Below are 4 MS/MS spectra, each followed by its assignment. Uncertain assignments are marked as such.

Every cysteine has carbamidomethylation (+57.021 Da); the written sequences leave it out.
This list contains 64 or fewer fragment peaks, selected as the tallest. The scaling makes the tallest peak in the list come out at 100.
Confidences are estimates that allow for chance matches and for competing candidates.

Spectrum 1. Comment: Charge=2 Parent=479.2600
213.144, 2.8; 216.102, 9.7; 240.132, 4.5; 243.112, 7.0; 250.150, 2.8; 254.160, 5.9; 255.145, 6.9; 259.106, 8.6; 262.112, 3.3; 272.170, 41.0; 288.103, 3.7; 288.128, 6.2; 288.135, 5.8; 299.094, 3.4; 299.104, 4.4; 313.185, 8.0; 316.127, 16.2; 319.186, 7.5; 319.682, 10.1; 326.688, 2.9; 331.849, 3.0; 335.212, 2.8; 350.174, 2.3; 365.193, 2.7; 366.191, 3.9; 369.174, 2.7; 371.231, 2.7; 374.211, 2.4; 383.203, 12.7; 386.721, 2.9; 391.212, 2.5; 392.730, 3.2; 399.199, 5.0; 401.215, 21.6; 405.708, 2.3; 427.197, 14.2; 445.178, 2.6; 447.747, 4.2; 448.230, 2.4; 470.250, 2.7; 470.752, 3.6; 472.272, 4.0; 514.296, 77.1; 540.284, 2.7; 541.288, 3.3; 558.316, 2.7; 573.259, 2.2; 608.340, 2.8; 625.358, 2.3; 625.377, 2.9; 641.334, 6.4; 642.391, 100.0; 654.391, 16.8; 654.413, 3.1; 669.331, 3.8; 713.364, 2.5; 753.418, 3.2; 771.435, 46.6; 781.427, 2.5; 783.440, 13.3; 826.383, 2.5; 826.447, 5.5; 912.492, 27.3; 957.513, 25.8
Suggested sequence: WEKLEPR - 0.99
Identified fragments: y2 272.17 | y3 401.22 | y4 514.30 | y5 642.39 | y6 771.44 | b2 316.13 | y2-H2O 254.16 | y2-NH3 255.15 | y3-H2O 383.20 | y5-NH3 625.36 | y5-NH3++ 313.19 | y6-H2O 753.42 | b3-NH3 427.20 | b4-NH3 540.28 | b5-NH3 669.33 | a2 288.14 | p-H2O++ 470.25 | p-NH3++ 470.75 | p 957.51 | internal-EKL 371.23

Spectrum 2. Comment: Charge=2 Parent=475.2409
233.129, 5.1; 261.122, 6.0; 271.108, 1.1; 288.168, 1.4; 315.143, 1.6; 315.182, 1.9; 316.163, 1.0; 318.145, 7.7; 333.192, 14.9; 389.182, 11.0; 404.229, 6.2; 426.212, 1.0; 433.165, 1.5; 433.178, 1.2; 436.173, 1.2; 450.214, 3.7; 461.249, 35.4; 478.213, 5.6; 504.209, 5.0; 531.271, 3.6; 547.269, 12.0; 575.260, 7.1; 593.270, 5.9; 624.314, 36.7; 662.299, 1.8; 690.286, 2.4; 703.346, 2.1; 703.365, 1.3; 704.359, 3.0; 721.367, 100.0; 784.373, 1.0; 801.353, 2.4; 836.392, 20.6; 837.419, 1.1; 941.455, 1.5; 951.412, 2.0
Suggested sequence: IDPYGAWK - 0.99
Identified fragments: y2 333.19 | y3 404.23 | y4 461.25 | y5 624.31 | y6 721.37 | y7 836.39 | y2-H2O 315.18 | y2-NH3 316.16 | internal-PY-CO 233.13 | internal-PY 261.12 | internal-GAW 315.14 | internal-PYG 318.15 | internal-PYGA 389.18 | internal-PYGAW 575.26

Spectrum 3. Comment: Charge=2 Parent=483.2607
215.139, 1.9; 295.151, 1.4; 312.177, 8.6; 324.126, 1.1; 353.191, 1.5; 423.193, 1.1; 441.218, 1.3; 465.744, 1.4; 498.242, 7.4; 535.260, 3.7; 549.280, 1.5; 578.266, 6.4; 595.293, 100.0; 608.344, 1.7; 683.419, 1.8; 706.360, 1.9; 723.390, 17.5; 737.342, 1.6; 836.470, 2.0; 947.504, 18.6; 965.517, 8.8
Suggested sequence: EIKPGEHR - 0.99
Identified fragments: y2 312.18 | y3 441.22 | y4 498.24 | y5 595.29 | y6 723.39 | y7 836.47 | y2-NH3 295.15 | y5-NH3 578.27 | y6-NH3 706.36 | y6-H2O++ 353.19 | a2 215.14 | p 965.52

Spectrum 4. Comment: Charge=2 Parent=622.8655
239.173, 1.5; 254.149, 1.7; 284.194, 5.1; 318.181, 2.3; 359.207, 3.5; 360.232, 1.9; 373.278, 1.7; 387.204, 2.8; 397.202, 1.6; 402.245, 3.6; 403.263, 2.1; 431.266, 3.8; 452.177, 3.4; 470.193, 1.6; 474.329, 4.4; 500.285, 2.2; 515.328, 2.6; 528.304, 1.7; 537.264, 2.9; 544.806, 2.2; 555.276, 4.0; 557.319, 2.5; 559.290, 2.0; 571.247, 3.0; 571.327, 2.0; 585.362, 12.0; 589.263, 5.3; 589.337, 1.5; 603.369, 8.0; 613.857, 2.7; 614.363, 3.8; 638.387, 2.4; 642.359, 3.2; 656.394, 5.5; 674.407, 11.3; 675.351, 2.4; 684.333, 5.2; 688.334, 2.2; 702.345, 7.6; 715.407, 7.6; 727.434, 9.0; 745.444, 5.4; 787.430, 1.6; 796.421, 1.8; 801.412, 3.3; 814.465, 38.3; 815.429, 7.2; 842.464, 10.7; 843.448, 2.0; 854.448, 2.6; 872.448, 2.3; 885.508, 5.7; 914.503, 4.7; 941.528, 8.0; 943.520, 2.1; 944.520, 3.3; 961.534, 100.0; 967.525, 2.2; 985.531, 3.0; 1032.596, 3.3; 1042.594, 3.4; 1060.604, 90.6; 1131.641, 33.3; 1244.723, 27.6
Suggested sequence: IAVFS(-18.01)AAETLLK - 0.80
Identified fragments: y3 373.28 | y4 474.33 | y5 603.37 | y6 674.41 | y7 745.44 | y8 814.47 | y9 961.53 | y10 1060.60 | y11 1131.64 | b3 284.19 | b4 431.27 | b5 500.29 | b6 571.33 | b7 642.36 | b9 872.45 | b10 985.53 | y5-H2O 585.36 | y6-H2O 656.39 | y7-H2O 727.43 | y9-H2O 943.52 | y10-H2O 1042.59 | y11-H2O++ 557.32 | b10-H2O 967.53 | a7 614.36 | p-H2O++ 613.86 | p 1244.72 | internal-AVF 318.18 | internal-AVFS(-18.01) 387.20

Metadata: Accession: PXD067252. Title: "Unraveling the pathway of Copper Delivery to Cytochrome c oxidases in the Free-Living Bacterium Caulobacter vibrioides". Material from Caulobacter vibrioides NA1000 was analysed. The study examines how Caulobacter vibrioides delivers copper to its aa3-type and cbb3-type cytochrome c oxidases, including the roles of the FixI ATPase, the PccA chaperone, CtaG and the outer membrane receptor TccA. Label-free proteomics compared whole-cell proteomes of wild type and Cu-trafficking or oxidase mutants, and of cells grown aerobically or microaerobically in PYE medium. Sample details: strain: NA1000; material: whole cells. The digest was prepared with trypsin. Source instrument: timsTOF Pro.